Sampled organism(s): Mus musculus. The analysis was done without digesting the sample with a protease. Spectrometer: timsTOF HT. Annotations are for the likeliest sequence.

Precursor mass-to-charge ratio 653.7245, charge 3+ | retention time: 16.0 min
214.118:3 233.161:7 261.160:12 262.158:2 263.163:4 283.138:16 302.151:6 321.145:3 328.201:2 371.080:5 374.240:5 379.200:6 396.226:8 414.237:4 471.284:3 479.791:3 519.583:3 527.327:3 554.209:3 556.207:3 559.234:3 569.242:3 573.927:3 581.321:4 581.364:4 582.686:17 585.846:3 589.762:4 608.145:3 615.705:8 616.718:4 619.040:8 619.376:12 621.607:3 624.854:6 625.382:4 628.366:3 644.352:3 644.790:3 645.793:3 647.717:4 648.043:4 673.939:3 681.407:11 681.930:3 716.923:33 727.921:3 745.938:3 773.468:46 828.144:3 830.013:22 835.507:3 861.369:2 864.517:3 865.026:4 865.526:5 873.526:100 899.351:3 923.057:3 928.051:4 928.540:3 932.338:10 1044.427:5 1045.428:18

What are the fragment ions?
214.118 = b2+, 283.138 = b3-H2O+, 396.226 = b4-H2O+, 414.237 = b4+, 527.327 = b5+, 581.321 = b6-NH3+, 582.686 = y15+++, 585.846 = b11-NH3++, 615.705 = y16+++, 624.854 = y10++, 644.352 = y5+, 647.717 = prec-H2O+++, 648.043 = prec-NH3+++, 681.407 = y11++, 716.923 = y12++, 773.468 = y13++, 830.013 = y14++, 864.517 = y15-H2O++, 865.026 = y15-NH3++, 865.526 = y15-NH3++ isotope, 873.526 = y15++, 923.057 = y16++

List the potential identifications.
NVSLLALYKGKKERPRS
Confidence: very strong